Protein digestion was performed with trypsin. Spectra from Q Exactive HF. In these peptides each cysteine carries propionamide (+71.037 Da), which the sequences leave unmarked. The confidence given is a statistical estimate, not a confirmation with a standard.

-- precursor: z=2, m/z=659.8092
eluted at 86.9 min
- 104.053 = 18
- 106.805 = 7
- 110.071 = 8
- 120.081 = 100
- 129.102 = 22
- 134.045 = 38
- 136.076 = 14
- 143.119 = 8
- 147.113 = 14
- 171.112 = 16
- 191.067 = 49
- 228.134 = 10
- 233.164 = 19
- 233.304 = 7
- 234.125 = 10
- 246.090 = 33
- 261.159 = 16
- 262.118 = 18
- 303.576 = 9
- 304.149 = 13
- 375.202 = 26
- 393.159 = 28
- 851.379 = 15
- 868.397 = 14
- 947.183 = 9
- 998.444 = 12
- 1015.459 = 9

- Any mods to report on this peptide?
  No modification to report.

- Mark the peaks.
  134.05 = y1 +D, 191.07 = y2 +G, 304.15 = y3 +L, 246.09 = b2 +MN, 393.16 = b3 +F, 868.40 = b7, 1015.46 = b8 +F, 851.38 = b7-NH3, 998.44 = b8-NH3, 143.12 = int(LG-CO), 171.11 = int(LG), 228.13 = int(LN), 233.16 = int(FL-CO), 234.13 = int(NF-CO), 261.16 = int(FL), 262.12 = int(NF), 375.20 = int(LNF), 104.05 = imm(M), 120.08 = imm(F)

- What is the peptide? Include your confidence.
  MNFFTLNFLGD
Confidence: very strong